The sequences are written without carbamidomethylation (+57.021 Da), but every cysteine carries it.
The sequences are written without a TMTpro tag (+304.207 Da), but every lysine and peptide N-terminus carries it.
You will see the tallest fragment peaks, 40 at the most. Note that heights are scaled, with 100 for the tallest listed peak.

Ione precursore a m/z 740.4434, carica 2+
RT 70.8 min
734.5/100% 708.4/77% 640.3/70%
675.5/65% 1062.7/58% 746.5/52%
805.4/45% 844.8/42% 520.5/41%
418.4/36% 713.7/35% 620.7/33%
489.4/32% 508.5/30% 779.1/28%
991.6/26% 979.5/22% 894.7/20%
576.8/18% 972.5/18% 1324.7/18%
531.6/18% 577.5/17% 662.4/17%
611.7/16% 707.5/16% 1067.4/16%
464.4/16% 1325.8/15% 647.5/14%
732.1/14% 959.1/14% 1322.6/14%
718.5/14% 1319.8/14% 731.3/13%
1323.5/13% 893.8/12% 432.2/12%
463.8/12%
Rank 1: IAWAPEGK, probability 0.98
Mods: only the fixed ones
Elemental formula: C57[13C]14H112N12[15N]4O17
Calculated mass: 1478.8742 Da
Mass error: -1.3 ppm
Matched intensity: 44%
Bonds covered: 5 of 7
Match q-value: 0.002
Protein: General transcription factor IIH subunit 1 (GTF2H1, P32780)
Location: 31-38
Species: Homo sapiens
Residues whose order the peaks leave open: P5-E6, G7-K8
Peak identities:
y4: 734.5
b3: 675.5
y7: 1062.7
b4: 746.5
y5: 805.4
b1: 418.4
b2: 489.4
y2: 508.5
y6: 991.6
b6: 972.5
a3: 647.5
a4: 718.5
parent-18^2: 731.3

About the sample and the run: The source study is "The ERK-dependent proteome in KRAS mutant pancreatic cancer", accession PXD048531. Sampled organism(s): Homo sapiens. The digestion used trypsin. Which instrument and fragmentation? Orbitrap Fusion Lumos and CID. Fragments were measured at unit resolution, so match them within 0.5 m/z.